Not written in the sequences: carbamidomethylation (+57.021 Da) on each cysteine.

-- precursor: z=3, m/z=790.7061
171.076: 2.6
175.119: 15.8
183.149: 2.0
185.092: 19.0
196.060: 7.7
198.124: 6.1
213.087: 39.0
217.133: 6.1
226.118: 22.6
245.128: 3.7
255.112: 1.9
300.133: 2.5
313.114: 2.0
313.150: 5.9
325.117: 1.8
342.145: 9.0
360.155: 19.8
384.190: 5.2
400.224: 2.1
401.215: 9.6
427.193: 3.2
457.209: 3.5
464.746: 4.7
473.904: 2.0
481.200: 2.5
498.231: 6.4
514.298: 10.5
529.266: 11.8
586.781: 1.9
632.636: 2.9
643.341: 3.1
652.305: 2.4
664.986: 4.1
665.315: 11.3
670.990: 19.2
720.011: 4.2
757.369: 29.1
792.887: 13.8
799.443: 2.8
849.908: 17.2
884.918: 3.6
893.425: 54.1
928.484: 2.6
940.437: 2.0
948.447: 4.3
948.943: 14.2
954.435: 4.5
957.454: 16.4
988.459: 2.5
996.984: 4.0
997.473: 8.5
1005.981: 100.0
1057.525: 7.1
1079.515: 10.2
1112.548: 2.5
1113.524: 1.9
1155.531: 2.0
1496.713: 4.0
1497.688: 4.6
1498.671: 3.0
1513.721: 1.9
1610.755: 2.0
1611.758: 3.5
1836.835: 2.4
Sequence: DPFPQSNAPIMDEEREIPER (prob. 0.99)
Modified residues: none; Formula: C101H156N28O36S; Theoretical neutral mass: 2369.0958 Da; Precursor error: +0.3 ppm; Backbone bonds with an ion: 17 of 19; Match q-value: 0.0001; Measured neutral mass: 2369.096 Da; Residues whose order the peaks leave open: D1-P2, P18-E19
Assignments: 175.12 -> y1, 185.09 -> a2, 198.12 -> internal PQ-CO, 213.09 -> b2, 217.13 -> internal PF-CO, 226.12 -> internal PQ, 245.13 -> internal PF, 313.15 -> internal PQS, 342.15 -> b3-H2O, 360.16 -> b3, 384.19 -> y3-NH3, 400.22 -> y6++, 401.22 -> y3, 427.19 -> internal PQSN, 457.21 -> b4, 464.75 -> y7++, 498.23 -> internal PQSNA, 514.30 -> y4, 529.27 -> y8++, 586.78 -> y9++, 643.34 -> y5, 652.31 -> y10++, 670.99 -> y17+++, 720.01 -> y18+++, 757.37 -> y12++, 792.89 -> y13++, 799.44 -> y6, 849.91 -> y14++, 884.92 -> y15-NH3++, 893.43 -> y15++, 928.48 -> y7, 948.45 -> y16-H2O++, 948.94 -> y16-NH3++, 954.44 -> b9, 957.45 -> y16++, 996.98 -> y17-H2O++, 997.47 -> y17-NH3++, 1005.98 -> y17++, 1057.53 -> y8, 1079.52 -> y18++, 1155.53 -> y9-NH3, 1496.71 -> y12-NH3, 1513.72 -> y12

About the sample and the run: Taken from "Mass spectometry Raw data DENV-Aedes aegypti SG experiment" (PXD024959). Species listed for the study: Aedes aegypti and Dengue virus. Digestion: trypsin.